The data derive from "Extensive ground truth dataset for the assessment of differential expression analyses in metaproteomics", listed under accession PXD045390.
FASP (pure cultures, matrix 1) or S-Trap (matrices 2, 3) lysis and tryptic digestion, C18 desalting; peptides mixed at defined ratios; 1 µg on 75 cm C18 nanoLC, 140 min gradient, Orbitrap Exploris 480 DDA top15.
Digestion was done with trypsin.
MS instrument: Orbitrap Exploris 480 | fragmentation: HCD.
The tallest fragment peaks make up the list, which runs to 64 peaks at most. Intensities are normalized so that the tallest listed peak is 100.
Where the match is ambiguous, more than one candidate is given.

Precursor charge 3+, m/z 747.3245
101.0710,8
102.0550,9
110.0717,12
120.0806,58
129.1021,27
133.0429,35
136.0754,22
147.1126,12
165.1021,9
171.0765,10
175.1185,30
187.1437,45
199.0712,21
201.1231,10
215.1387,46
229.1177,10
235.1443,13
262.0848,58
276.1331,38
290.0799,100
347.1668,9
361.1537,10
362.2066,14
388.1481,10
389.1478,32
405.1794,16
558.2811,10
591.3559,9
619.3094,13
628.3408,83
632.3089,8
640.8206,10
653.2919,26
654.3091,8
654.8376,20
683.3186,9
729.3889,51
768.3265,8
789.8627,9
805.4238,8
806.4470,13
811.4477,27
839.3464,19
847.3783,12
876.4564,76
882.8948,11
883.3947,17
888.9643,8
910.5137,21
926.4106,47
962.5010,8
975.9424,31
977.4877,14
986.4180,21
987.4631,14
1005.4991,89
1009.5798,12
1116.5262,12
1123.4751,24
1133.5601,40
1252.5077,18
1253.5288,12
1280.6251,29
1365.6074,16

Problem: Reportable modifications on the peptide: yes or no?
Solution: Yes. Modification(s): carbamidomethylation on C1.

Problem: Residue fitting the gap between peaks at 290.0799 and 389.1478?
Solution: Observed 99.0679, residue mass 99.0684, matched to valine (V).

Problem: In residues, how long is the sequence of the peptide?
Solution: A total of 19 residues.

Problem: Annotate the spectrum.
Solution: 175.1185 y1; 653.2919 y5; 839.3464 y7; 986.4180 y8; 1123.4751 y9; 1252.5077 y10; 1365.6074 y11; 789.8627 y13++; 847.3783 y14++; 882.8948 y15++; 926.4106 y16++; 975.9424 y17++; 290.0799 b2; 389.1478 b3; 133.0429 a1; 262.0848 a2; 361.1537 a3; 388.1481 SADN internal; 102.0550 immonium E; 110.0717 immonium H; 120.0806 immonium F; 883.3947 y15++ 13C

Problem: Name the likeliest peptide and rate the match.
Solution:
1. C(+57.02)EVSADNVLEHFADFESDR, confident
Probably co-isolated: TLFQEFTPLAGDR [z=2] - 215.1387 b2; 347.1668 y3; 362.2066 b3; 619.3094 b5; 628.3408 y6; 729.3889 y7; 876.4564 y8; 1005.4991 y9; 1133.5601 y10; 1280.6251 y11